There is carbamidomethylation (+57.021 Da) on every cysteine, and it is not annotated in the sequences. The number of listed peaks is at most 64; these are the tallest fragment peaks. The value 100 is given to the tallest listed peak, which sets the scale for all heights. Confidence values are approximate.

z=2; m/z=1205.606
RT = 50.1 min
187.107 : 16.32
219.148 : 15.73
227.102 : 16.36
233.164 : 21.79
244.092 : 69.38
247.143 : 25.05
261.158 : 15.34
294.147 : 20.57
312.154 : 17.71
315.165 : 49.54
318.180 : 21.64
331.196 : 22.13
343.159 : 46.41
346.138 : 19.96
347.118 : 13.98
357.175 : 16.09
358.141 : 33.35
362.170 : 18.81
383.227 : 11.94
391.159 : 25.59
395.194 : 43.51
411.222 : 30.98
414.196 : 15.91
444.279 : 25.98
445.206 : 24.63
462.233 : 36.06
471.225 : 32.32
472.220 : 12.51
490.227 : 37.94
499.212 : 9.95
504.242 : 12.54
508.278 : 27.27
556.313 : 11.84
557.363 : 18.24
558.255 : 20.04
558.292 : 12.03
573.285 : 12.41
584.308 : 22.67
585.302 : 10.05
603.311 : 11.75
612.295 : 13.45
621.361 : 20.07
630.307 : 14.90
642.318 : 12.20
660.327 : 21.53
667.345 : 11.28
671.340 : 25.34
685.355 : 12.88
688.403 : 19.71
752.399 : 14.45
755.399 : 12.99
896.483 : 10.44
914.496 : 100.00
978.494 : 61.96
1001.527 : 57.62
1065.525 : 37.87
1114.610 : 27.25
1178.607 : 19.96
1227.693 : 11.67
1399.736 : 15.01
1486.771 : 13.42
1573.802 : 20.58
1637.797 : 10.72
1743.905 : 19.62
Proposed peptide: GADVFIGLSSGDILSPEMLLTM[Oxidation]K
Estimated confidence: confident
Also possible: n/a
Modified residues: oxidation on M22; Chemical formula: C106H176N24O35S2; Theoretical neutral mass: 2409.2171 Da; Bonds covered: 14 of 22; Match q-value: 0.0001; Measured neutral mass: 2409.197 Da
Interpreted peaks:
b3	244.09
y2	294.15
a4	315.17
int. FIG	318.18
y3-64	331.20
b4	343.16
int. SSGD	347.12
int. PEM	358.14
int. DVF	362.17
y3	395.19
y4-64	444.28
a5	462.23
int. PEML	471.23
b5-18	472.22
b5	490.23
y4	508.28
y5-64	557.36
int. PEMLL	584.31
b6-18	585.30
b6	603.31
y5	621.36
b7-18	642.32
b7	660.33
int. PEMLLT	685.36
y6-64	688.40
y6	752.40
b8-18	755.40
y8-64	914.50
y8	978.49
y9-64	1001.53
y9	1065.53
y10-64	1114.61
y10	1178.61
y11-64	1227.69
y13-64	1399.74
y14-64	1486.77
y15-64	1573.80
y15	1637.80
y17-64	1743.91

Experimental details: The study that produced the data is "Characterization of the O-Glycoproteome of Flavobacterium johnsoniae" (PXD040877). The biological source of the sample is Flavobacterium johnsoniae UW101. Sample conditions: strain: UW101; material: soluble fraction; extract: SDS-PAGE gel bands, trypsin digest. Digest: trypsin. Mass spectrometer: Orbitrap Fusion Lumos.